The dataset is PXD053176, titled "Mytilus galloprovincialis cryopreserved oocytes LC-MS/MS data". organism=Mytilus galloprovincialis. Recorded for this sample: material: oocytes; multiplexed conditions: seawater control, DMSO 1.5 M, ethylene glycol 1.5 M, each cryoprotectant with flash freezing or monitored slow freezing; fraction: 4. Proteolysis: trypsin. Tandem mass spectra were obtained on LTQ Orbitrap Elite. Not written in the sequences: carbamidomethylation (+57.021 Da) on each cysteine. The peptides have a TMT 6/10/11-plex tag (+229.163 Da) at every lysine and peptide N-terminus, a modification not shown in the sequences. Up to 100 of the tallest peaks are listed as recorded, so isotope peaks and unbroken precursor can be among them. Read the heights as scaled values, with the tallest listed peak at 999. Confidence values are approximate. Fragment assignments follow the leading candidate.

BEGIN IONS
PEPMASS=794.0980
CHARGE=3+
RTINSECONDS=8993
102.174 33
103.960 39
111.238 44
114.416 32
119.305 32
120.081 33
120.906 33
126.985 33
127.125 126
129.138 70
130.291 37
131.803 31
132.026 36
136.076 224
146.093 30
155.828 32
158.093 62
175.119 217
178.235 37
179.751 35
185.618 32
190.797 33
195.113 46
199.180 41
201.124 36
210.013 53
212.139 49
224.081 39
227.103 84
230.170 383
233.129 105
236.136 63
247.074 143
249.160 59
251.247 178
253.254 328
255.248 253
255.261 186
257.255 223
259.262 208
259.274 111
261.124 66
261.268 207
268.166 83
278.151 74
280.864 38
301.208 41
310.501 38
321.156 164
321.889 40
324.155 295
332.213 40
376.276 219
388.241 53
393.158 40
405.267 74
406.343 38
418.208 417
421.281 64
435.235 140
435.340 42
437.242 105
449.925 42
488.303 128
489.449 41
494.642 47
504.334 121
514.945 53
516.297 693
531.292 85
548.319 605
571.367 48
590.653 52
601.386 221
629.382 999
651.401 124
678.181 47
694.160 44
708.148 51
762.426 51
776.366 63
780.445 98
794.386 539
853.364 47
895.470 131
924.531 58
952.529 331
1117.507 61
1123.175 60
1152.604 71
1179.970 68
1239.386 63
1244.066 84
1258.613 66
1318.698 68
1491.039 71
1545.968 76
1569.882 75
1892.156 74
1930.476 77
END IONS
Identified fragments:
376.28 → y(1) +K
504.33 → y(2) +Q
651.40 → y(3) +F
780.45 → y(4) +E
895.47 → y(5) +D
1152.60 → y(8) +GTV
301.21 → b(1) +A
388.24 → b(2) +S
516.30 → b(3) +Q
629.38 → b(4) +L
952.53 → b(7) +PPE
762.43 → y(4)-H2O
488.30 → a(3)
601.39 → a(4)
924.53 → a(7)
324.16 → internal PPE
437.24 → internal LPPE
120.08 → immonium F
136.08 → immonium Y
230.17 → tag ion
127.13 → tag reporter
129.14 → tag reporter
Candidate: ASQLPPEIYGTVDEFQK
Confidence in the match: 99%
Molecular formula: C103[13C]8H172N22[15N]2O33; Precursor error: -0.3 ppm